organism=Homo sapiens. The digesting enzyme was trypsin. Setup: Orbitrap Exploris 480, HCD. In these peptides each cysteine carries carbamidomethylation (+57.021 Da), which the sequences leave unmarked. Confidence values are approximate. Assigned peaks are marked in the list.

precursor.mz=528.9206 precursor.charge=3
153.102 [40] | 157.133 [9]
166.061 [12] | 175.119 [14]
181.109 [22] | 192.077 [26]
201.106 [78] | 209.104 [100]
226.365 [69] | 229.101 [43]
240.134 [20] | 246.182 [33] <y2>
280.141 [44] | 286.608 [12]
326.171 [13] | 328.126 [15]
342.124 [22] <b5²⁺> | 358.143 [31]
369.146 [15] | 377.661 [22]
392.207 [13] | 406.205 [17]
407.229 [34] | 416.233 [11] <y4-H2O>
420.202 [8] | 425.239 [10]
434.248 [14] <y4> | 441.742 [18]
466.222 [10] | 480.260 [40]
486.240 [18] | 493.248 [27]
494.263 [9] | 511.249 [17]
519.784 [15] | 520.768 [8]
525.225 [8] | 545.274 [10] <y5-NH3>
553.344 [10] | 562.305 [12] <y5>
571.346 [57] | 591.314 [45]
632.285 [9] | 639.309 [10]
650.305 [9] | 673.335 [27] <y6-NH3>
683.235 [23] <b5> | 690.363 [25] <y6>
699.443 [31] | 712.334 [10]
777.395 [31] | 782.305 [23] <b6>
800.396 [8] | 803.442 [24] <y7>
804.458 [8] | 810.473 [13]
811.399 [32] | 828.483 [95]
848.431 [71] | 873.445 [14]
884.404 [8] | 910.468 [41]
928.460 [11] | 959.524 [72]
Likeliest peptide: CPHCQVLQQGMVK (prob. 0.90)
Elemental formula: C65H109N21O19S3 | Calculated mass: 1583.7371 Da | Matched intensity: 14% | Bond coverage: 6 of 12 | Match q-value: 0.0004 | Taxon: Homo sapiens | Stretches of unproven order: C1-Q5, G10-M11, V12-K13
Probable second peptide in the scan: AHAWPSPYK, charge 2, m/z 528.77; its peaks: b2 209.10, b3 280.14, y3 407.23, b4 466.22, y4 494.26, y5 591.31, b6 650.31, y6 777.40, y7 848.43